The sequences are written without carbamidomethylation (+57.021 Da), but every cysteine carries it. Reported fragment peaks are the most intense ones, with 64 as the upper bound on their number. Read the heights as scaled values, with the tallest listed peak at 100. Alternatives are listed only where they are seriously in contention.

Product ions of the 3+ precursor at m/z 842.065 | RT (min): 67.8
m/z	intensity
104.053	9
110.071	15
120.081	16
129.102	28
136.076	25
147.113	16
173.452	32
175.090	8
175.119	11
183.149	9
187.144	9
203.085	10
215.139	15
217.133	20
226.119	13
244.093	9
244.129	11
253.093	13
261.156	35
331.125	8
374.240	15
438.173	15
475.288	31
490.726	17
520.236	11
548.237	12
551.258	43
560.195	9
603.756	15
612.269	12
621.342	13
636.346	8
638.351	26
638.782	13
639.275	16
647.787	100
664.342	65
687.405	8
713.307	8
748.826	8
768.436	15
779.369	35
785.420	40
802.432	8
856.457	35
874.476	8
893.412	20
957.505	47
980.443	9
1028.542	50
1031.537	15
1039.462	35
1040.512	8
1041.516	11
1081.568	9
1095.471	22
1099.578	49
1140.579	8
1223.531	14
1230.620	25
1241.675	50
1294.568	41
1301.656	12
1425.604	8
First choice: HDANLLDNSDQAMAATAFYTINK
P(correct): 99%
Alternatives: nothing close
Mods: none; Formula: C108H166N30O38S; Share of listed intensity explained: 79%; Cleavages seen: 20 of 22; Protein: Outer membrane lipoprotein (SMUL_0561, A0AA86AJR8); Protein positions: 191-213; Residues the ladder does not order: H1-D2, A3-N4
Peak annotations: [(104.05, "imm M"), (110.07, "imm H"), (120.08, "imm F"), (129.10, "y1-H2O"), (136.08, "imm Y"), (147.11, "y1"), (175.09, "AM-CO internal"), (187.14, "TI-CO internal"), (203.09, "AM internal"), (215.14, "TI internal"), (244.09, "DQ internal"), (244.13, "y2-NH3"), (253.09, "b2"), (261.16, "y2"), (331.13, "SDQ internal"), (374.24, "y3"), (438.17, "b4"), (475.29, "y4"), (490.73, "b9^2"), (548.24, "b10^2"), (551.26, "b5"), (603.76, "b11-NH3^2"), (612.27, "b11^2"), (636.35, "a6"), (638.35, "y5"), (638.78, "b12-H2O^2"), (639.28, "b12-NH3^2"), (647.79, "b12^2"), (664.34, "b6"), (713.31, "b13^2"), (748.83, "b14^2"), (779.37, "b7"), (785.42, "y6"), (856.46, "y7"), (893.41, "b8"), (957.51, "y8"), (980.44, "b9"), (1028.54, "y9"), (1081.57, "y10-H2O"), (1095.47, "b10"), (1099.58, "y10"), (1223.53, "b11"), (1230.62, "y11"), (1294.57, "b12"), (1301.66, "y12"), (1425.60, "b13")]

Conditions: Organisms in this study: Sulfurospirillum multivorans and Sulfurospirillum cavolei NBRC 109482. Recorded for this sample: material: cells; extract: crude extract, short SDS gel cleanup. Digestion of the proteins employed trypsin. The mass spectrometer used was Orbitrap Fusion, with HCD as the fragmentation method.